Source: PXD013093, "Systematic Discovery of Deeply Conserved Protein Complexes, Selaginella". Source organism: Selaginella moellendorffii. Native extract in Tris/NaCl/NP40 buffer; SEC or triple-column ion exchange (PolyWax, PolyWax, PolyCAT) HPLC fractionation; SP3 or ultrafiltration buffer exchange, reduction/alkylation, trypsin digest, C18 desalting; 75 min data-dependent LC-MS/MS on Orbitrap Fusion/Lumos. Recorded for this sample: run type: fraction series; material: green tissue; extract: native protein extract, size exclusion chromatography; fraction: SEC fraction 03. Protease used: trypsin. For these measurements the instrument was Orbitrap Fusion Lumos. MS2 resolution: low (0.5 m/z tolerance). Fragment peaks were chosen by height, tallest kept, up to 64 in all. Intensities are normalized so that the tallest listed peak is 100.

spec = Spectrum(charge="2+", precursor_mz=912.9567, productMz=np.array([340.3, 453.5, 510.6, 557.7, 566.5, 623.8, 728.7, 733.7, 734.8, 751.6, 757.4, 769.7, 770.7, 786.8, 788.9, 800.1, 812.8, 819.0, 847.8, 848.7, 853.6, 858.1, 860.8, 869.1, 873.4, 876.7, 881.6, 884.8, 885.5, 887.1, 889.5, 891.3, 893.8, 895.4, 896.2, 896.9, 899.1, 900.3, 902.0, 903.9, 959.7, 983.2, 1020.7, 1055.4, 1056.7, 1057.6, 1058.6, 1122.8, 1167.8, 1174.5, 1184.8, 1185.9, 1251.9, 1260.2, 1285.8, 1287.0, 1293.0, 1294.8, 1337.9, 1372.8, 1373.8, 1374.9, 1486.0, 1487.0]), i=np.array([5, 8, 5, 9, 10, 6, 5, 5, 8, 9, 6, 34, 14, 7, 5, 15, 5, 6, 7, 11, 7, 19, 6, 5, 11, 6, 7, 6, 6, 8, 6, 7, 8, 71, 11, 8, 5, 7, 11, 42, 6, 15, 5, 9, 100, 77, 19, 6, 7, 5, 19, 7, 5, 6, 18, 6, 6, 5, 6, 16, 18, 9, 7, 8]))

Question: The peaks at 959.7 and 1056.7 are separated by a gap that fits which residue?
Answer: Subtraction gives 97.0, which matches the residue mass of proline (P) (97.1).

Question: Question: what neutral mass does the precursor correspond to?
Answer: Mass (neutral) 1823.899 Da, computed as (m/z − 1.00728) × 2.

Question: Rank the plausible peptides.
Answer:
- LLIISTQPYTEDEM[+15.9949]R | 0.99

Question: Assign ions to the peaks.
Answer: 453.5 (b4), 566.5 (y4), 623.8 (b6-18), 734.8 (y12-18(2+)), 751.6 (b7-18), 769.7 (b7), 770.7 (b7+i), 800.1 (y13(2+)), 848.7 (b8-18), 903.9 (precursor-18(2+)), 959.7 (y7), 1056.7 (y8), 1057.6 (y8+i), 1184.8 (y9), 1185.9 (y9+i), 1285.8 (y10), 1372.8 (y11), 1486.0 (b13-18), 1487.0 (b13-17)

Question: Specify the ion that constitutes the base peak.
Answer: The signal at m/z 1056.7 corresponds to y8, namely the last 8 residues (PYTEDEMR), charge 1+.

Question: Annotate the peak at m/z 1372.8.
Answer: Ion y11 is the peak at m/z 1372.8: the last 11 residues (STQPYTEDEMR), charge 1+.

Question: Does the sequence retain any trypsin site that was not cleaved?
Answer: Zero missed sites.

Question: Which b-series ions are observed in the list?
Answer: b4 and b7.